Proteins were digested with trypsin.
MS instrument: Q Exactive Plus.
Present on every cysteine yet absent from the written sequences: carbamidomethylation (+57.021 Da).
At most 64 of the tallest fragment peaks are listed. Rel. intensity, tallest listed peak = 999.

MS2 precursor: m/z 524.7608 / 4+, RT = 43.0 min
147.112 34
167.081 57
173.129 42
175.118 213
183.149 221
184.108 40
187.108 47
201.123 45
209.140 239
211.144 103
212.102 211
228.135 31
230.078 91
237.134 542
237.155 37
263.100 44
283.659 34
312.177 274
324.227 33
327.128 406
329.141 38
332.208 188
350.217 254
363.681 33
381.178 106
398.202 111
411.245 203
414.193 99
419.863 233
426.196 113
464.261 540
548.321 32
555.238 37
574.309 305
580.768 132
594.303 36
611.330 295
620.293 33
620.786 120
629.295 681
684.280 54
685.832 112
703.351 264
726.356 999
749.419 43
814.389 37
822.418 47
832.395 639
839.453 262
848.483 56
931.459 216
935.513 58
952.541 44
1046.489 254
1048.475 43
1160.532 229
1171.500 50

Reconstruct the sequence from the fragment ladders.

With m/z 524.7608 and charge 4+, the precursor has a neutral mass of 2095.014 Da.

y series from the C-terminal end, starting value H2O + H+ (19.018):
y1 175.118: +156.100 = R
y2 312.177: +137.059 = H
y3 411.245: +99.068 = V
y4 574.309: +163.064 = Y
y5 703.351: +129.042 = E
y6 832.395: +129.044 = E
y7 931.459: +99.064 = V
y8 1046.489: +115.030 = D
y9 1160.532: +114.043 = N
Gap from the last y ion to MH+: 935.49 = unidentified residues

b fragments, read from the N-terminus, starting with one proton (1.007):
b2 237.134: +236.127 = tentatively H + V, order unknown
b3 350.217: +113.083 = L/I
b4 464.261: +114.044 = N
b5 611.330: +147.069 = F
b6 726.356: +115.026 = D

Between the cleavages of b 726.356 and y 1160.532, by the precursor mass: 210.14 = tentatively L/I + P, order unknown

Partial sequence: [236.127 Da]LNFD[210.14 Da]NDVEEYVHR. L stands for leucine or isoleucine, which have the same mass.

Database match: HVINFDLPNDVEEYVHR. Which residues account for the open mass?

The gap of 236.127 is HV, calculated 236.127.
The gap of 210.14 is LP, calculated 210.137.
The peptide's calculated mass is 2095.012 Da.

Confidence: high, 99%
Fragment assignments:
mz,ion
175.118,y_1
183.149,int. LP-CO
184.108,int. PN-CO
209.140,a_2
211.144,int. LP
212.102,int. PN
228.135,int. IN
230.078,int. ND
237.134,b_2
263.100,int. FD
312.177,y_2
327.128,int. PND
332.208,b_3-H2O
350.217,b_3
363.681,b_6++
411.245,y_3
419.863,y_10+++
426.196,int. PNDV
464.261,b_4
555.238,int. PNDVE
574.309,y_4
580.768,y_9++
594.303,b_5-NH3
611.330,b_5
620.293,y_10-H2O++
620.786,y_10-NH3++
629.295,y_10++
684.280,int. PNDVEE
685.832,y_11++
703.351,y_5
726.356,b_6
814.389,y_6-H2O
822.418,b_7-NH3
832.395,y_6
931.459,y_7
1046.489,y_8
1160.532,y_9